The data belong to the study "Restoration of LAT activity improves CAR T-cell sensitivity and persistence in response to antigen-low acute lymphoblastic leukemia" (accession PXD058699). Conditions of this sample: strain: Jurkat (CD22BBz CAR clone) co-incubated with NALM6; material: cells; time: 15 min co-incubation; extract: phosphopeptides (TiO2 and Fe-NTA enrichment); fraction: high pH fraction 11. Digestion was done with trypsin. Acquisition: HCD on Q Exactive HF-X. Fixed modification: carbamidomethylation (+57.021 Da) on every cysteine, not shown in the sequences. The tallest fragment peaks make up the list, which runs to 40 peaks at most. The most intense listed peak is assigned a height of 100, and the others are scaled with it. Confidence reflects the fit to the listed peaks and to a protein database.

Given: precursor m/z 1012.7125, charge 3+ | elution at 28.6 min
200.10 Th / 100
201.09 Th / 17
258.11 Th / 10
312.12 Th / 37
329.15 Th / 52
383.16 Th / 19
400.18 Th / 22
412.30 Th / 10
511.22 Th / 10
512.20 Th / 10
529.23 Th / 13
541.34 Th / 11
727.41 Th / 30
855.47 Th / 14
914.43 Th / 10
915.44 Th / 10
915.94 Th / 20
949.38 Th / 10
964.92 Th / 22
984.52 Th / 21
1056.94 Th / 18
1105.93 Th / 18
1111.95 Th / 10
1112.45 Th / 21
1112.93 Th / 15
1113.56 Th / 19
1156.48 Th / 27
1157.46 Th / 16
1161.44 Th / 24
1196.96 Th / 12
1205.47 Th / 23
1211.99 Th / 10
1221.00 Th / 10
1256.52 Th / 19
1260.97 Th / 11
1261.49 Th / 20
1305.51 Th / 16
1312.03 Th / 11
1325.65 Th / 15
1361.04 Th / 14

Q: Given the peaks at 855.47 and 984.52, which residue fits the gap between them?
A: The distance between the peaks is 129.05, which fits the residue mass of glutamate (E), 129.04.

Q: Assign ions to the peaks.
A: y3 at 412.30 | y4 at 541.34 | y6 at 727.41 | y7 at 855.47 | y8 at 984.52 | y9 at 1113.56 | y15 2+ at 949.38 | b2 at 200.10 | b3 at 329.15 | b4 at 400.18 | b5 at 529.23 | y20-H3PO4 2+ at 1205.47 | y22-H3PO4 2+ at 1305.51 | b3-NH3 at 312.12 | b4-NH3 at 383.16 | b5-H2O at 511.22 | b5-NH3 at 512.20 | EA internal at 201.09 | QE internal at 258.11

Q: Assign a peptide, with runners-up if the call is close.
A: AQEAEAQS[Phospho]EDDDEDT[Phospho]EEEQGEEK[Label:2H(4)]EK[Label:2H(4)]
Confidence: very strong
Other possibilities: none

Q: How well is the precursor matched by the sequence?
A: Taking 1012.7090 as the calculated m/z, the error equals +3.4 ppm.

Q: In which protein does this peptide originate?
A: Nucleolar MIF4G domain-containing protein 1 (NOM1, Q5C9Z4), residues 273 to 297.